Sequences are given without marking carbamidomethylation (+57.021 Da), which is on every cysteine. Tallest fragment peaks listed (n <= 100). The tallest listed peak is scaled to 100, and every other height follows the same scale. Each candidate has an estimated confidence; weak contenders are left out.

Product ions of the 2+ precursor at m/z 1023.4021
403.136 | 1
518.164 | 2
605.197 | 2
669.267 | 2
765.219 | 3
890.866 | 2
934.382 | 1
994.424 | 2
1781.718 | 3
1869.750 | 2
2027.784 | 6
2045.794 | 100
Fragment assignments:
- b3 +QCN, 403.136
- b6 +SCD, 765.219
Best hit: QCNSCDSPFAEVTASGCR, tentative, 60%
Neutral mass: 2044.790 Da

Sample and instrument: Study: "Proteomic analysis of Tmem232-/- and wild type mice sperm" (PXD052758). Origin (species): Mus musculus. Sample details: material: sperm from caudal epididymis; time: 8 weeks old; multiplexed genotypes: Tmem232 knockout and wild type. Protease for the digest: trypsin. Spectra were acquired on timsTOF Pro. The software merged each recognised isotope cluster into one peak at charge 1.